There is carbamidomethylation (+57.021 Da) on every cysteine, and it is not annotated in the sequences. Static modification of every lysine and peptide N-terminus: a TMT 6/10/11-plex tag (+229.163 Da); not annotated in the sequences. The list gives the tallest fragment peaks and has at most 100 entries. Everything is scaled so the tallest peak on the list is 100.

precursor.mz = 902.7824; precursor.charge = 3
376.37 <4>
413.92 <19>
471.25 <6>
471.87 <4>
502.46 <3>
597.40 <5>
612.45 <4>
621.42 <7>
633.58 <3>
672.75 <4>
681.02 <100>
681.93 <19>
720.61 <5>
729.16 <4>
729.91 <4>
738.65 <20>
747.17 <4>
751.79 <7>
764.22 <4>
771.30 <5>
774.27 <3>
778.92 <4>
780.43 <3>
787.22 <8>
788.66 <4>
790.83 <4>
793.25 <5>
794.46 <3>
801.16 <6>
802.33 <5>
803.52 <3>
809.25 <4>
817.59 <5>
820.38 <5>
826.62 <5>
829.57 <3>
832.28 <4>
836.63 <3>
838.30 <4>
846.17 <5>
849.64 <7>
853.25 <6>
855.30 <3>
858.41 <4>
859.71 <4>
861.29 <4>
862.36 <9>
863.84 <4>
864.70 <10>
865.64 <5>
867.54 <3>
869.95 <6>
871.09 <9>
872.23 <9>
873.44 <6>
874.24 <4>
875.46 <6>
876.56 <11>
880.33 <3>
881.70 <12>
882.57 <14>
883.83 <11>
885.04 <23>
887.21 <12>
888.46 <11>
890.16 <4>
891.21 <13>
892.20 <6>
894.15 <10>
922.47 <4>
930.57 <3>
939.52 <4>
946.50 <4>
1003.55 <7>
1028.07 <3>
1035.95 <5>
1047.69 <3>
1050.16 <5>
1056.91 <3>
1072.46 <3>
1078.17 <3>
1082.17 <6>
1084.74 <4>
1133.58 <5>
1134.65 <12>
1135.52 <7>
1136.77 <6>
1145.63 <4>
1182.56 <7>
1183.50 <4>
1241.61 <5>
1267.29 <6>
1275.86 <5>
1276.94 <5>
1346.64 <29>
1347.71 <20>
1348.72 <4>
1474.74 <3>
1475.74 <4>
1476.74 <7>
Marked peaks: y6++ 413.92; b4 612.45; y11++ 681.02; y12++ 738.65; y13++ 787.22; b15++ 883.83; b7 946.50; b8 1003.55; b9 1134.65; b9 isotope 1135.52; y21++ 1182.56; b11 1346.64; b11 isotope 1347.71; y12 1475.74
Potential peptides:
#1 IVGIGYNGMPN[+0.9840]GCSDDVLPWRR [98%]
Mods: deamidation on N11
Molecular formula: C115[13C]4H185N32[15N]O35S2
Calculated monoisotopic mass: 2705.3257 Da
Precursor error: -0.1 ppm
Intensity explained: 34%
Bonds covered: 9 of 21
Protein match: Deoxycytidylate deaminase (DCTD, P32321)
Organism: Homo sapiens
Order taken from the database: V2-I4, G5-N7, G12-D15, V17-R22

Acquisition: Sample species: Homo sapiens. The sample: fraction: 17. The sample was digested using trypsin. The instrument was Orbitrap Fusion Lumos, and the fragmentation method was CID. Fragment m/z values are accurate only to about 0.5.